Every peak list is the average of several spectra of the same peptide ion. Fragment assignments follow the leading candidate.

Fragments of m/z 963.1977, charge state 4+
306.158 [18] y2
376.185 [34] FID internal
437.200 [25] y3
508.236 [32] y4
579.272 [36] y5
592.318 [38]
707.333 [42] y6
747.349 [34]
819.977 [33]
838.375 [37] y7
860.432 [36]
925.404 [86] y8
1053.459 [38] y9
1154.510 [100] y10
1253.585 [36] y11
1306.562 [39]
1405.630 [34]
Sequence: SGMN[+0.9840]PFLLDSEDVFIDLLTDSGTGAVTQSMQAAMMR
Estimated probability: 90%
Mods: deamidation on N4
Chemical formula: C163H261N41O58S4
Monoisotopic mass: 3848.7617 Da
Bonds covered: 10 of 35
Organism: Escherichia coli
Residues the ladder does not order: S1-A25, M35-R36

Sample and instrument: The sample was prepared from Escherichia coli. Fragmentation method: HCD.